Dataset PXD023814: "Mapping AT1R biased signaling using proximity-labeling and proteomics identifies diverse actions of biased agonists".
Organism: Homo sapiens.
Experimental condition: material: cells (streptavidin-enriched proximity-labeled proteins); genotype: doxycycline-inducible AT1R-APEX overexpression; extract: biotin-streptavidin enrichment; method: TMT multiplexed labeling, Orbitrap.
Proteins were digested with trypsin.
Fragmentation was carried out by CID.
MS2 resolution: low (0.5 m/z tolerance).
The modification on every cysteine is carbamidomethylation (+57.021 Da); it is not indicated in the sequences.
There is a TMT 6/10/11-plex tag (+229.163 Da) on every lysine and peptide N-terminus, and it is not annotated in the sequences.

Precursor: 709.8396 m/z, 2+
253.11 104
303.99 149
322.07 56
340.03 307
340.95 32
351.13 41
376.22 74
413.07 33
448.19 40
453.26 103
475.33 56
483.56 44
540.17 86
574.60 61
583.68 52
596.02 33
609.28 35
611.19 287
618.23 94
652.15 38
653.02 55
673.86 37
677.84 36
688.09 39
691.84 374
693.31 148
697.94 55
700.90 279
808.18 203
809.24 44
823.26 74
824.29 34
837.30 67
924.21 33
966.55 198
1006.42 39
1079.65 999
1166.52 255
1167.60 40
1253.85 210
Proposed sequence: AFYPEEISSM[Oxidation] (prob. 99%)
Mods: oxidation on M10
Calculated mass: 1417.6638 Da
Precursor error: +0.6 ppm
Bonds covered: 7 of 9
Cleavage: one end was not made by the enzyme
Order not shown by the fragments: A1-F2, P4-E5
Ions assigned:
1079.65: b7
340.03: y3
611.19: b3
700.90: prec-H2O^2
1166.52: b8
1253.85: b9
808.18: y7
966.55: b6
693.31: y6-H2O
253.11: y2
453.26: y4
837.30: b5
322.07: y3-H2O
809.24: y7 13C
1167.60: b8 13C
448.19: b2